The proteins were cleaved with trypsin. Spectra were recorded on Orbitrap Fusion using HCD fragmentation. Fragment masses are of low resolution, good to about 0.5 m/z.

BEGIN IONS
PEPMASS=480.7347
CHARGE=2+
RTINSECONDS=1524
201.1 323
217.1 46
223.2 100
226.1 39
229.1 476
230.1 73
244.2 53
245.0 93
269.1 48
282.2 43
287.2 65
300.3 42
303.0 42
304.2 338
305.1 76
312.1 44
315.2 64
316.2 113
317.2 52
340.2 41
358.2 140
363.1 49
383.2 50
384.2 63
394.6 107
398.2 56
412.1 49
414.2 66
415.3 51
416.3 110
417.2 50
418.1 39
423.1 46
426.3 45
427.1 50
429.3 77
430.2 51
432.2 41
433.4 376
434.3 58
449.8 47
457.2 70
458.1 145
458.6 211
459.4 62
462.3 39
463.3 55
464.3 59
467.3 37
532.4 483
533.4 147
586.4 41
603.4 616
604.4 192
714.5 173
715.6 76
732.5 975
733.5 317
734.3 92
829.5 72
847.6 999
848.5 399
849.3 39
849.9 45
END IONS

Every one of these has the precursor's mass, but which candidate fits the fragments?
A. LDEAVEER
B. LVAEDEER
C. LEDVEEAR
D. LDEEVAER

A
Looking at matched b and y ions, we get 9 for A, 3 for B, 6 for C and 7 for D.

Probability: 99%
Peak assignments: [(201.1, "a2+"), (229.1, "b2+"), (304.2, "y2+"), (340.2, "b3-H2O+"), (358.2, "b3+"), (416.3, "y3-NH3+"), (429.3, "b4+"), (433.4, "y3+"), (434.3, "y3+ M+1"), (532.4, "y4+"), (533.4, "y4+ M+1"), (586.4, "y5-NH3+"), (603.4, "y5+"), (604.4, "y5+ M+1"), (714.5, "y6-H2O+"), (715.6, "y6-H2O+ M+1"), (732.5, "y6+"), (733.5, "y6+ M+1"), (829.5, "y7-H2O+"), (847.6, "y7+"), (848.5, "y7+ M+1")]